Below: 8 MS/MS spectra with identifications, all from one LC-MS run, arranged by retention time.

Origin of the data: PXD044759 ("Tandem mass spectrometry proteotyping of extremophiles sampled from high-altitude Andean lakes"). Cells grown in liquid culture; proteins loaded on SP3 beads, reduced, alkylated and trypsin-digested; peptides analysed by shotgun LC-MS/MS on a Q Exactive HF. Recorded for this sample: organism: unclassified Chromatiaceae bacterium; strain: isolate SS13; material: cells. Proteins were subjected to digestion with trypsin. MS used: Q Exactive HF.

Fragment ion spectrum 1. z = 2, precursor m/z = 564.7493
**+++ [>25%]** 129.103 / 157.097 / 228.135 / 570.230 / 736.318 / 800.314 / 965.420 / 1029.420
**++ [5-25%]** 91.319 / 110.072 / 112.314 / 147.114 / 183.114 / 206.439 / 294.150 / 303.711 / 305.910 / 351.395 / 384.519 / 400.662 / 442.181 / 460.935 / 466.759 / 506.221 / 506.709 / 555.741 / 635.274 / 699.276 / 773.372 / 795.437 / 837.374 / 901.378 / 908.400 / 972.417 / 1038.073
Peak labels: a2 = 129.103, y1 = 147.114, b2 = 157.097, b3 = 228.135, y2 = 294.150, y6++ = 400.662, y7-H2O++ = 442.181, y9-H2O++ = 506.221, y9-NH3++ = 506.709, precursor-H2O++ = 555.741, y4 = 570.230, y5-CH4SO = 635.274, y5 = 699.276, y6-CH4SO = 736.318, y6 = 800.314, y7-CH4SO = 837.374, y7 = 901.378, y8 = 972.417, y9 = 1029.420
Possible peptides: {"VGATTEM[+15.9949]EM[+15.9949]K": 0.99}
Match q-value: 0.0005

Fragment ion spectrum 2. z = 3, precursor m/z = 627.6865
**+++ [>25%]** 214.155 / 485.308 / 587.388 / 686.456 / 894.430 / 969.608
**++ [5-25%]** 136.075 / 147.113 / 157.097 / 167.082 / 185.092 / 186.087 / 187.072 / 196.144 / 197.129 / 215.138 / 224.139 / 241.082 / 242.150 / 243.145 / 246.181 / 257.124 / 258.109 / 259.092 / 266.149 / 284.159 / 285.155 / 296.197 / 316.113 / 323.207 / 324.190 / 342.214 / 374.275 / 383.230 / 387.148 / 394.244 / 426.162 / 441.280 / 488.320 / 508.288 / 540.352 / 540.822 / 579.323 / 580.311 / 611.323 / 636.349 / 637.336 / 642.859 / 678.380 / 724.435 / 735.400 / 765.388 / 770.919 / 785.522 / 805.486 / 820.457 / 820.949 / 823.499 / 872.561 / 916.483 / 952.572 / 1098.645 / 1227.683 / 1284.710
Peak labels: y1 = 147.113, internal PS-CO = 157.097, internal PS-H2O = 167.082, internal PS = 185.092, internal AN = 186.087, internal GE = 187.072, a2 = 214.155, b2-H2O = 224.139, internal EE-H2O = 241.082, b2 = 242.150, internal NK = 243.145, y2 = 246.181, internal ANA = 257.124, internal AGE = 258.109, internal EE = 259.092, internal PSV-H2O = 266.149, internal PSV = 284.159, internal VAN = 285.155, internal GEE = 316.113, b3-H2O = 323.207, b3-NH3 = 324.190, internal VNK = 342.214, y3 = 374.275, internal PSVV = 383.230, internal AGEE = 387.148, b4-H2O = 394.244, internal VVNK = 441.280, y9++ = 485.308, y4 = 488.320, b5-H2O = 508.288, y10-H2O++ = 540.822, b6-H2O = 579.323, b6-NH3 = 580.311, y5 = 587.388, b7-H2O = 636.349, b7-NH3 = 637.336, y12++ = 642.859, y13++ = 678.380, y6 = 686.456, y14++ = 735.400, b8-H2O = 765.388, y15++ = 770.919, y7 = 785.522, y16++ = 820.457, y8 = 872.561, b9-H2O = 894.430, y9 = 969.608, y10 = 1098.645, y11 = 1227.683, y12 = 1284.710
Possible peptides: {"QIVANAGEEPSVVVNKVK": 0.99}
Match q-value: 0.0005

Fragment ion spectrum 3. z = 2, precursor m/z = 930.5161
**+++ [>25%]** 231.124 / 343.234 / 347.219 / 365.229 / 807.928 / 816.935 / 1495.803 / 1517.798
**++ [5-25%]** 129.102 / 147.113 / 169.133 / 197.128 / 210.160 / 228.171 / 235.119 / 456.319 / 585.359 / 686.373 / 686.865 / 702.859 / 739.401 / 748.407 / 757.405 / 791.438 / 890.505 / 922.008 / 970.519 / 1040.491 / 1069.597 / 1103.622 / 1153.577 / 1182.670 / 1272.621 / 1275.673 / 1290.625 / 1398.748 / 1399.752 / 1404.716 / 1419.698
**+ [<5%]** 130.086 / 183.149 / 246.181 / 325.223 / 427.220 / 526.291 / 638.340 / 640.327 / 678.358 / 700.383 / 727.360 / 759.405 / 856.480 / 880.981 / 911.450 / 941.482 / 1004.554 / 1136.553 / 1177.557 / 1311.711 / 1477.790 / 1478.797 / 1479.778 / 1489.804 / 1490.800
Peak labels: y1-H2O = 129.102, y1-NH3 = 130.086, y1 = 147.113, internal PV-CO = 169.133, internal PV = 197.128, b2-H2O = 210.160, b2 = 228.171, internal HP = 235.119, y2 = 246.181, y3-H2O = 325.223, y3 = 343.234, b3-H2O = 347.219, b3 = 365.229, internal PSEI = 427.220, y4 = 456.319, y10-H2O++ = 526.291, y5 = 585.359, b12++ = 638.340, internal PSEIVN = 640.327, b6 = 678.358, y6 = 700.383, b13++ = 702.859, y7-H2O = 739.401, y14++ = 748.407, y7 = 757.405, b14++ = 759.405, b7 = 791.438, b15++ = 807.928, y15++ = 816.935, y8 = 856.480, y16++ = 880.981, b8 = 890.505, precursor-NH3++ = 922.008, y9 = 970.519, b9 = 1004.554, y10 = 1069.597, b10 = 1103.622, y11 = 1182.670, b12 = 1275.673, y12 = 1311.711, y13 = 1398.748, y13 iso1 = 1399.752, b13 = 1404.716, y14-H2O = 1477.790, y14-H2O iso1 = 1478.797, a14 = 1489.804, a14 iso1 = 1490.800, y14 = 1495.803, b14 = 1517.798
Possible peptides: {"VKHPSEIVNVGDEIPVK": 0.99}
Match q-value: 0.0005

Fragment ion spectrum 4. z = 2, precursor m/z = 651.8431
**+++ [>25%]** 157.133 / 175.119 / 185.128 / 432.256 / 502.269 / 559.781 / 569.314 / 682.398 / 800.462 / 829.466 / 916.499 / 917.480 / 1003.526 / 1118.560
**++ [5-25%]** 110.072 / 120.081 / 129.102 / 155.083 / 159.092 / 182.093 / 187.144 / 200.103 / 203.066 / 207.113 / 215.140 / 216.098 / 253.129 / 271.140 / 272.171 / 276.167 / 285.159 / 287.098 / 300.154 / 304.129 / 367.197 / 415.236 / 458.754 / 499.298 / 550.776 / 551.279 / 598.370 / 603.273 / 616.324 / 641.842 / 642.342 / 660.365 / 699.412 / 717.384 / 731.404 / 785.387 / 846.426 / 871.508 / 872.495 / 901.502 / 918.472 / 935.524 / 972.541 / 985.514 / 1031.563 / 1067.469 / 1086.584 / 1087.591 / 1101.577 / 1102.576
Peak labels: imm. H = 110.072, imm. F = 120.081, a2 = 157.133, y1 = 175.119, b2 = 185.128, internal DS = 203.066, y2 = 276.167, b3 = 300.154, y7++ = 415.236, y4 = 432.256, y8++ = 458.754, y9++ = 502.269, y10-H2O++ = 550.776, y10-H2O++ iso1 = 551.279, y10++ = 559.781, y5 = 569.314, b6-H2O = 603.273, y11++ = 616.324, y6 = 682.398, y7 = 829.466, y8 = 916.499, y9-H2O = 985.514, y9 = 1003.526, y10 = 1118.560
Possible peptides: {"ALDSSFLHGVTR": 0.99}
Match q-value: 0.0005

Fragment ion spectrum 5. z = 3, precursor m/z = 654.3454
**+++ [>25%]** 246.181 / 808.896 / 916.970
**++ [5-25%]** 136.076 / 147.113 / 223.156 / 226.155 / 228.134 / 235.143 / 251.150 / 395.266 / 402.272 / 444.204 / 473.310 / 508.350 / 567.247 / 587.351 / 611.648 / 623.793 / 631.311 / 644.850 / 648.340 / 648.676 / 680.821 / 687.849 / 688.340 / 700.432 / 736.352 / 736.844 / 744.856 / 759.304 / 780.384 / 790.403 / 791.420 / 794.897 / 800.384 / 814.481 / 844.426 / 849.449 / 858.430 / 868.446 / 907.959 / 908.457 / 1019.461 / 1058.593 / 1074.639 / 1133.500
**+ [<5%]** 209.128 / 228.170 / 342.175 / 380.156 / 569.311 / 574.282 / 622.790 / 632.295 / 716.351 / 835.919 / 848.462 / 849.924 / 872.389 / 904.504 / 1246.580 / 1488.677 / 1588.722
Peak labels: y1 = 147.113, b2-NH3 = 209.128, b2 = 226.155, internal NI = 228.134, y2-H2O = 228.170, y2 = 246.181, internal NIN = 342.175, y4 = 402.272, b8++ = 444.204, y5 = 473.310, b10++ = 574.282, y6 = 587.351, y17+++ = 611.648, b11-NH3++ = 622.790, b11++ = 631.311, precursor-H2O+++ = 648.340, precursor-NH3+++ = 648.676, b12++ = 687.849, y7 = 700.432, b13-NH3++ = 736.352, b13++ = 744.856, b14++ = 780.384, b15-NH3++ = 800.384, b15++ = 808.896, y8 = 814.481, b16-NH3++ = 849.924, b16++ = 858.430, y16++ = 868.446, b17++ = 907.959, y17-NH3++ = 908.457, y17++ = 916.970, y10 = 1074.639
Possible peptides: {"KPGMDRSDLFNINAGVVK": 0.99}
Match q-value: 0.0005

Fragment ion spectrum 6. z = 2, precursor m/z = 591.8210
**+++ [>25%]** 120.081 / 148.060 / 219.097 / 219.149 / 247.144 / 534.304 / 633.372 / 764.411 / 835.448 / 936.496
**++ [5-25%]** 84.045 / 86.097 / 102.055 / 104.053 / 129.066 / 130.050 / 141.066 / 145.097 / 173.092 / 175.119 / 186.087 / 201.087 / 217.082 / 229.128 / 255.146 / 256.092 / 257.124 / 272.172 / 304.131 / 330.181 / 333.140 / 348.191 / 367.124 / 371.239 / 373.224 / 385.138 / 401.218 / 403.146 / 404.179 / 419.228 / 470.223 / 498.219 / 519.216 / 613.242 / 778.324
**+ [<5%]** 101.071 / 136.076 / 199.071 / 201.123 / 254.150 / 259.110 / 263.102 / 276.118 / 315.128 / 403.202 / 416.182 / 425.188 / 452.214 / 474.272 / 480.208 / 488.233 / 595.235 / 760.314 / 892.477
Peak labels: imm. M = 104.053, imm. F = 120.081, imm. Y = 136.076, internal TA-CO = 145.097, internal TA = 173.092, y1 = 175.119, internal VT = 201.123, a2 = 219.149, b2 = 247.144, y2-NH3 = 255.146, y2 = 272.172, internal TAM = 304.131, b3-H2O = 330.181, b3 = 348.191, y3 = 371.239, b4-H2O = 401.218, internal VTAM = 403.202, b4 = 419.228, y4 = 534.304, y5 = 633.372, y6 = 764.411, y7 = 835.448, y8 = 936.496
Possible peptides: {"FVTAMVYVPR": 0.99}
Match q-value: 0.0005

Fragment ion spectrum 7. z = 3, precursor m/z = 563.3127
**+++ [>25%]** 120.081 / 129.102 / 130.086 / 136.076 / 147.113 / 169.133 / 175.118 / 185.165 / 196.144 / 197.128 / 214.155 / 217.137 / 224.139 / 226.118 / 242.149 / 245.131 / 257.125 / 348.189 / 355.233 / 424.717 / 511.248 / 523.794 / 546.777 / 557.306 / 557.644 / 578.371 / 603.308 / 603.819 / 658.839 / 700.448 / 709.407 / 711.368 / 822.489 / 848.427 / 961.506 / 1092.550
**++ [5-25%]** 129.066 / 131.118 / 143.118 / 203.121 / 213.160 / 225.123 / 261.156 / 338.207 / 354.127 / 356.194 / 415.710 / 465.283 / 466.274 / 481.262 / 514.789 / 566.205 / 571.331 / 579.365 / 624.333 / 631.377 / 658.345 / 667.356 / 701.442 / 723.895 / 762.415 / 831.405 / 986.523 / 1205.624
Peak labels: y1-H2O = 129.102, y1-NH3 = 130.086, imm. Y = 136.076, y1 = 147.113, a2 = 214.155, internal LM-CO = 217.137, b2-H2O = 224.139, b2-NH3 = 225.123, b2 = 242.149, internal LM = 245.131, y2 = 261.156, b3-NH3 = 338.207, y3 = 348.189, b3 = 355.233, y7-H2O++ = 415.710, y7++ = 424.717, b4-H2O = 465.283, y8++ = 481.262, y4 = 511.248, b9-H2O++ = 523.794, y9++ = 546.777, precursor-H2O+++ = 557.306, precursor-NH3+++ = 557.644, b5-H2O = 578.371, y5 = 624.333, y11-H2O++ = 658.345, y11-NH3++ = 658.839, y11++ = 667.356, b6-H2O = 709.407, y6 = 711.368, y12++ = 723.895, b13-H2O++ = 762.415, b7-H2O = 822.489, y7-NH3 = 831.405, y7 = 848.427, y8 = 961.506, y9 = 1092.550, y10 = 1205.624
Possible peptides: {"QLLQLMIHSLYSNK": 0.99}
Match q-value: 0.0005

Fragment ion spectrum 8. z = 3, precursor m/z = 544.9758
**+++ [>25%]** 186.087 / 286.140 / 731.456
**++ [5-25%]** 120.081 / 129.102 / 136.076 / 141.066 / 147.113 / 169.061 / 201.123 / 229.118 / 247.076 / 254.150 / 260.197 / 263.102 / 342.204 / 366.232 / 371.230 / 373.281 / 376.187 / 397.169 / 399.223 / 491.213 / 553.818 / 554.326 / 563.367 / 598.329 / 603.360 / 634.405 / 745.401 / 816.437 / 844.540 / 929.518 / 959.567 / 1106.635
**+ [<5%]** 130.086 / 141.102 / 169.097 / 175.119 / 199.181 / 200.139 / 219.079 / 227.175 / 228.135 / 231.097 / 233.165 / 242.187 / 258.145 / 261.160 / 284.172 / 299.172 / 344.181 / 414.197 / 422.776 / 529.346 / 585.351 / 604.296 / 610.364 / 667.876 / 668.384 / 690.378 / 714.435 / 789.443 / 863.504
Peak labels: imm. F = 120.081, y1-H2O = 129.102, y1-NH3 = 130.086, internal PA-CO = 141.102, y1 = 147.113, b2-NH3 = 169.061, internal PA = 169.097, b2 = 186.087, y3-NH3++ = 200.139, internal ID-CO = 201.123, internal NI = 228.135, internal ID = 229.118, internal IF-CO = 233.165, internal IF = 261.160, internal FD = 263.102, b3 = 299.172, internal IDI = 342.204, y6++ = 366.232, internal DIF = 376.187, b4-NH3 = 397.169, b4 = 414.197, y7++ = 422.776, internal DIFD = 491.213, y9++ = 553.818, y4 = 563.367, internal PAFLR = 585.351, y10++ = 610.364, y5 = 634.405, y11++ = 667.876, y11++ iso1 = 668.384, y6-NH3 = 714.435, y6 = 731.456, y7 = 844.540, y8 = 959.567, y9 = 1106.635
Possible peptides: {"ANIDIFDIPAFLRK": 0.98}
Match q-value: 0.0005